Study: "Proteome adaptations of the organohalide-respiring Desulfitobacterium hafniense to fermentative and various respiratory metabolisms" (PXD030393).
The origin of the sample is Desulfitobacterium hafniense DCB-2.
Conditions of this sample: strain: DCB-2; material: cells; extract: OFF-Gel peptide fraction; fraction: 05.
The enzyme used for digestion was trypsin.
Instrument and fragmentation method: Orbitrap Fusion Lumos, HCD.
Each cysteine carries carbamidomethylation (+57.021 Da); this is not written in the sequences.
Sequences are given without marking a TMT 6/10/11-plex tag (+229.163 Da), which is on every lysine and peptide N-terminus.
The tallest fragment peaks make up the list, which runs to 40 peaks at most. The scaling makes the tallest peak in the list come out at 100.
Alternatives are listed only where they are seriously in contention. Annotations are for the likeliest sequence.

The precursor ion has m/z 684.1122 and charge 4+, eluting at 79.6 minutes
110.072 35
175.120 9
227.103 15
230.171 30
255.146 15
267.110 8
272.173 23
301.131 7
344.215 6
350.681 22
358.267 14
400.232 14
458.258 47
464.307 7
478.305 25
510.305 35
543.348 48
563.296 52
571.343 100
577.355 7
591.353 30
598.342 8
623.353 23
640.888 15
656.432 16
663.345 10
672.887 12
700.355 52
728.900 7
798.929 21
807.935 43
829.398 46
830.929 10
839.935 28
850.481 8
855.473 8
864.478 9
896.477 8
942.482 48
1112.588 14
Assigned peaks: no ion series assigned
Plausible peptides: unknown
Neutral mass: 2732.420 Da